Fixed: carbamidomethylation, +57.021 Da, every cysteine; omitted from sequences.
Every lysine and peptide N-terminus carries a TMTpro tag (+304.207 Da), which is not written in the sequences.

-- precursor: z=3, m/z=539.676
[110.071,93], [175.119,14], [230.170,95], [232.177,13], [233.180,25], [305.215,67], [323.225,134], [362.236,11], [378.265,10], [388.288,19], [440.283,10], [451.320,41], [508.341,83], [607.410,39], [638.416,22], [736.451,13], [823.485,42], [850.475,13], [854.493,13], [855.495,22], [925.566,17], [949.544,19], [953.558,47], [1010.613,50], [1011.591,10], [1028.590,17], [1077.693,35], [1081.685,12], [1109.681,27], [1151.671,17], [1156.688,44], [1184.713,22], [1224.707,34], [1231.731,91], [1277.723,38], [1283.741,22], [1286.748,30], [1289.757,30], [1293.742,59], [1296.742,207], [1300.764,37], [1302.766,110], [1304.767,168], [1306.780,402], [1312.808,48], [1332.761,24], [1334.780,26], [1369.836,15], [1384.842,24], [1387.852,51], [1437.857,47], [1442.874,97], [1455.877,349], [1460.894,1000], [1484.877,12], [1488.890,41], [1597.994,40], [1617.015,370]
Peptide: GKSEVGK
Reliability: fairly high, 90%
Alternative assignments: none
Formula: C53[13C]21H128N12[15N]6O20 | Monoisotopic mass: 1616.0079 Da | Share of listed intensity explained: 17% | Backbone bonds with an ion: 6 of 6 | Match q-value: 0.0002 | Precursor neutral mass: 1616.006 Da
Ion assignments: 305.215 is intact tag | 362.236 is b1 | 451.320 is y1 | 508.341 is y2 | 607.410 is y3 | 736.451 is y4 | 823.485 is y5 | 1010.613 is b4 | 1081.685 is a5 | 1109.681 is b5 | 1617.015 is prec

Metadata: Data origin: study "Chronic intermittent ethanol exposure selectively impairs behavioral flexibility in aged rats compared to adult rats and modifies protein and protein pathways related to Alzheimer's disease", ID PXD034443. Taxonomy: Rattus norvegicus. Recorded for this sample: material: hippocampus; time: young adult (8 weeks old at start); tmt mix: ethanol gavage and water gavage rats; fraction: 10. The protein sample was treated with trypsin for digestion. Acquisition instrument: Q Exactive HF.